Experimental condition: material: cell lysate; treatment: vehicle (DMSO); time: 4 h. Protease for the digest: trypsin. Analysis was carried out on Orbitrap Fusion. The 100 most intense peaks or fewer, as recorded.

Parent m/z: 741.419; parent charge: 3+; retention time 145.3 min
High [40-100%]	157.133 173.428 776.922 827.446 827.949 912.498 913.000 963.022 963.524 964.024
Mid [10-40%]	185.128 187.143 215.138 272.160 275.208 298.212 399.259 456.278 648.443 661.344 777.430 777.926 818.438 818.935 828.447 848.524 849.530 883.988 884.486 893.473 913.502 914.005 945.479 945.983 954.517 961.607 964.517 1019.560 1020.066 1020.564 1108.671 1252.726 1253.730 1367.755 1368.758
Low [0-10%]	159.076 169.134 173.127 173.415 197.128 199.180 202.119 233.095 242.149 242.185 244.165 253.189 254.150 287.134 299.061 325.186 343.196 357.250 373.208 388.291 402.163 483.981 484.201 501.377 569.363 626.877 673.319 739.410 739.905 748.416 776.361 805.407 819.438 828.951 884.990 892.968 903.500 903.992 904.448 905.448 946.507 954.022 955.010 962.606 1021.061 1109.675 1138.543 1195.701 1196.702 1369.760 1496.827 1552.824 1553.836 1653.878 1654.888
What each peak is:
- 275.21: y2
- 388.29: y3
- 501.38: y4
- 648.44: y5
- 848.52: y7
- 961.61: y8
- 1108.67: y9
- 1195.70: y10
- 1252.73: y11
- 1367.76: y12
- 748.42: y13²⁺
- 1552.82: y14
- 776.92: y14²⁺
- 1653.88: y15
- 827.45: y15²⁺
- 883.99: y16²⁺
- 912.50: y17²⁺
- 963.02: y18²⁺
- 1019.56: y19²⁺
- 185.13: b2
- 298.21: b3
- 399.26: b4
- 456.28: b5
- 569.36: b6
- 739.41: y13-H2O²⁺
- 818.44: y15-H2O²⁺
- 903.50: y17-H2O²⁺
- 903.99: y17-NH3²⁺
- 954.02: y18-H2O²⁺
- 954.52: y18-NH3²⁺
- 157.13: a2
- 159.08: TG internal
- 187.14: IT-CO internal
- 197.13: IT-H2O internal
- 215.14: IT internal
- 242.19: LK internal
- 254.15: ITG-H2O internal
- 272.16: ITG internal
- 287.13: TGQ internal
- 373.21: TGIT internal
- 402.16: TGQD internal
- 739.91: y13-H2O²⁺ iso1
- 777.43: y14²⁺ iso1
- 777.93: y14²⁺ iso2
- 818.94: y15-H2O²⁺ iso1
- 819.44: y15-H2O²⁺ iso2
- 827.95: y15²⁺ iso1
- 828.45: y15²⁺ iso2
- 828.95: y15²⁺ iso3
- 849.53: y7 iso1
- 884.49: y16²⁺ iso1
- 884.99: y16²⁺ iso2
- 913.00: y17²⁺ iso1
- 913.50: y17²⁺ iso2
- 914.01: y17²⁺ iso3
- 962.61: y8 iso1
- 963.52: y18²⁺ iso1
- 964.02: y18²⁺ iso2
- 964.52: y18²⁺ iso3
- 1020.07: y19²⁺ iso1
- 1020.56: y19²⁺ iso2
- 1021.06: y19²⁺ iso3
- 1109.68: y9 iso1
- 1196.70: y10 iso1
- 1253.73: y11 iso1
- 1368.76: y12 iso1
- 1369.76: y12 iso2
- 1553.84: y14 iso1
- 1654.89: y15 iso1
Interpretation: ALITGITGQDGSFLAEFLLKK (0.99)
Elemental formula: C103H168N24O30
Monoisotopic mass: 2221.2358 Da
Cleavages seen: 17 of 20
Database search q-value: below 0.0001
From protein: GDP-mannose 4,6-dehydratase (gmd, C0CVQ5)
Protein positions: 4-24
Measured neutral mass: 2221.235 Da
Order not shown by the fragments: A1-L2, A15-E16